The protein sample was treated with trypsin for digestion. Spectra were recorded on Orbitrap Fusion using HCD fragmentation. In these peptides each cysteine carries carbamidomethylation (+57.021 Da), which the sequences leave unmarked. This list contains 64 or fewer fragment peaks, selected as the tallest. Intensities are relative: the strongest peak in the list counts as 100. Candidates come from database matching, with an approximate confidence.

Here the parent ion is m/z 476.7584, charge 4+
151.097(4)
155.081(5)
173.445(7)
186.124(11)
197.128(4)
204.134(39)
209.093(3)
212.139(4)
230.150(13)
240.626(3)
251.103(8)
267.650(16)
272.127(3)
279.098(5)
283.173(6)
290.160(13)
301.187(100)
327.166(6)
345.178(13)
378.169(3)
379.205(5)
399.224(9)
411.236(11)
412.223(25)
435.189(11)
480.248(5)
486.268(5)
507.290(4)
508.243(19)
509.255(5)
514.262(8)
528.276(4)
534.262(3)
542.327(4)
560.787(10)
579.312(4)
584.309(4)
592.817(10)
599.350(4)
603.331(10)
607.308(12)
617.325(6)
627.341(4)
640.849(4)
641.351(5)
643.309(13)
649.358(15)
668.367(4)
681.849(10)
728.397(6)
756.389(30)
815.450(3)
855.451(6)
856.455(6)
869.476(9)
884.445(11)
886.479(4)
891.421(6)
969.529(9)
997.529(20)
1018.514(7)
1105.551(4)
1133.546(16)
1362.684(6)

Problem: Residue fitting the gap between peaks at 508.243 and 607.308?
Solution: Observed difference: 99.065. Matching residue: valine (V). Residue mass: 99.068.

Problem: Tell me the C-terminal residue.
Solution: Residue: lysine (K).

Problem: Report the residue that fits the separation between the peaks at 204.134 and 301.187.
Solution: Here the gap is 97.053, a match for proline (P) with its residue mass of 97.053.

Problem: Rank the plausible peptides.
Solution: TKDYVIDREIEIQPGK - firm

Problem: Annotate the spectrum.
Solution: y3++ at 151.097, PG internal at 155.081, y2-H2O at 186.124, y2 at 204.134, b2-H2O at 212.139, b2 at 230.150, DY-CO internal at 251.103, DY internal at 279.098, y3 at 301.187, b3-H2O at 327.166, b3 at 345.178, DYV internal at 378.169, y4-H2O at 411.236, y4-NH3 at 412.223, a4 at 480.248, b4 at 508.243, IDRE internal at 514.262, REIE internal at 528.276, y5 at 542.327, b9++ at 560.787, a5 at 579.312, y10-NH3++ at 584.309, y10++ at 592.817, b5 at 607.308, b10++ at 617.325, y11-NH3++ at 640.849, y11-NH3++ isotope at 641.351, y11++ at 649.358, b11++ at 681.849, b11 at 1362.684